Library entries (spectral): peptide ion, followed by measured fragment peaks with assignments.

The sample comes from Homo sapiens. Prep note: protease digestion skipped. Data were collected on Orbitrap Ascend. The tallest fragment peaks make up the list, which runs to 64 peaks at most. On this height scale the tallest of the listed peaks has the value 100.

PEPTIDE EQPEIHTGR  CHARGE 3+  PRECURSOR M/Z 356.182
110.0714|6 immonium H
120.0808|1
126.0548|2
127.0862|1
129.0659|7
129.1024|6
135.0273|1
136.0755|3
155.0816|1
159.1133|2
175.1191|5 y1
187.1078|3
195.0767|2
197.1284|1
199.0718|1
199.1079|6
212.1030|2
215.1395|1
226.6209|1 y4-H2O^2+
227.1029|6
231.0980|3
232.1402|1 y2
235.6274|2 y4^2+
240.0979|3 b2-H2O
249.1852|2
264.4773|1
266.9995|2
268.9786|9
283.1635|1 y5-H2O^2+
285.0100|29
287.6699|2
292.1697|3 y5^2+
299.0256|1
303.1778|1
333.1882|7 y3
340.0389|4
349.1833|1
369.2231|4
374.0814|1
387.2047|1
389.2505|1
431.7261|2
470.2484|11 y4
534.9907|7
538.9495|31
571.0125|100
574.3360|1
583.3332|10 y5
599.0444|2
675.3537|9
681.3784|2
684.3792|1
694.3632|4 y6-H2O
712.3757|9 y6
771.0200|1
809.4288|11 y7
Chance of being right: 0.99

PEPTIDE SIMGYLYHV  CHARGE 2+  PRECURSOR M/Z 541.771
110.0714|6 immonium H
120.0809|56
129.1026|11
132.1020|17
133.0864|5
135.0339|9
136.0759|18 immonium Y
141.1026|4
159.0926|4
166.0868|7
169.0973|4
173.1287|100 a2
184.0737|14
185.1650|4
186.1236|16
187.1443|19
189.0875|9
199.1790|5
201.1241|13 b2
214.1187|4
215.1391|6
217.0828|7
219.1346|17
219.1476|8
223.1086|8
233.1510|8
233.1655|22
243.1342|5
245.1862|11
255.1456|24 y2
301.1292|4
321.1318|4
329.4550|4
401.2443|4
418.2093|11 y3
426.6865|4
473.7392|7
483.1840|45
485.6958|6
515.1766|5
531.2967|9 y4
552.1801|8
600.2896|5
634.3973|6
680.2735|5
694.3578|8 y5
694.7203|5
706.3977|6
710.3792|5
723.0691|5
726.4145|9
751.3788|29 y6
799.5408|5
819.4708|12
821.4703|14
832.3795|16
839.5009|18
843.2615|5
852.0327|5
866.4857|12
870.5641|35
882.4167|66 y7
952.5873|8
991.4619|17
Chance of being right: 0.99

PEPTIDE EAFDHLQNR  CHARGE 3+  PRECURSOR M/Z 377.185
110.0714|6 immonium H
120.0809|29 immonium F
120.0864|1
129.1023|12
136.0759|3
138.0916|3
155.0817|9
158.0928|3 y1-NH3
166.0864|2
173.0921|4 a2
175.1192|9 y1
183.1130|33
187.1081|3
189.0877|3
201.1238|7
225.0986|2
226.1553|5
236.0669|2
241.0822|2
251.1505|2
253.0935|6
263.1670|2
276.1345|3
276.1666|3
277.1188|3
289.1625|3 y2
354.1404|2
354.2141|2
355.1249|4
357.1891|2
375.2372|2
382.1518|2
400.1637|2 internal FDH
400.1942|1 y3-NH3
417.2209|11 y3
421.2082|2
432.2568|6
443.2591|2
467.2253|2
503.3315|3
513.2790|2 y4-NH3
519.2937|3
527.2948|2
530.3049|17 y4
545.3420|5
567.2895|3
574.3685|2
626.3625|2
647.3887|2
667.3640|17 y5
684.4165|5
687.4521|2
701.4420|12
753.4218|9
764.3786|6 y6-H2O
782.3998|14
812.4759|3
830.4848|22
865.5039|3
883.5135|5
901.5218|100
929.4595|11 y7
1000.4960|2 y8
1000.5905|3
Chance of being right: 0.99

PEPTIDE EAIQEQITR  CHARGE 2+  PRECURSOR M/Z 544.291
115.0871|3
127.0869|4
129.1026|8
130.0495|3
132.1022|5
136.0758|7
143.0817|3
152.0573|3
155.0821|8
165.7018|2
173.0922|15 a2
175.1192|15 y1
177.0905|2
183.0773|8 b2-H2O
183.1131|3
186.1247|4
187.0724|3
201.0875|12 b2
201.1244|3
203.0819|3
215.1396|4 internal IT
219.1346|5
228.0212|3
229.1183|3
231.0825|3
231.0981|4
242.1505|13 internal IQ
258.1096|8 internal QE
268.1662|7
276.1667|17 y2
284.4489|3
296.1607|7 b3-H2O
305.3388|3
314.1729|3 b3
369.1406|4
370.2013|3
371.1946|4 internal IQE
387.7115|6 y6^2+
389.2516|10 y3
435.5125|3
444.2523|7 y7^2+
470.3460|4
482.1976|4
488.2563|3
491.7113|3
504.7797|7
508.2802|4
513.3080|4
517.3106|25 y4
535.2384|4
535.2911|10 precursor-H2O^2+
628.3381|6 y5-H2O
646.3524|66 y5
756.3975|23 y6-H2O
757.3859|36 y6-NH3
774.4100|100 y6
774.4907|4
887.4960|27 y7
940.4424|5
1070.5914|11
1086.5967|61
Chance of being right: 0.99

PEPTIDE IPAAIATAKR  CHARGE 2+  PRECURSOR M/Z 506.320
112.0510|1
129.1024|2
133.0862|2
141.1023|2 internal PA-CO
145.0970|1
153.0550|1
169.0974|3 internal PA
175.1192|4 y1
183.1494|3 a2
189.0881|1
211.1439|3 b2
213.1231|3
239.1498|1
240.1344|6 internal PAA
248.0890|1
282.1825|2 b3
324.2017|3
325.2237|3 a4
327.2016|2 internal AAIA
332.1091|2
353.2182|5 b4
365.7338|2 y7^2+
374.2526|1 y3
385.2569|2
402.7230|2
403.2147|1
411.7271|3
416.1148|2
426.2569|8
431.1904|1
438.3072|1
451.2307|2
475.2996|5 y4
482.3101|1
496.7686|1
536.3195|1
546.3362|13 y5
563.0986|1
564.3163|4
565.0905|1
611.3518|7
628.3436|2
651.2843|1
659.4200|11 y6
663.3840|7
696.3304|2
712.3976|5
724.4124|2
730.4584|14 y7
746.4242|3
798.4827|3
801.4953|31 y8
802.9638|1
809.3843|2
824.4687|3
835.0628|1
840.4584|3
880.5405|2 y9-H2O
883.3976|1
886.3729|2
898.5476|100 y9
993.6228|2
1011.5091|4
1011.6351|57 precursor
Chance of being right: 0.99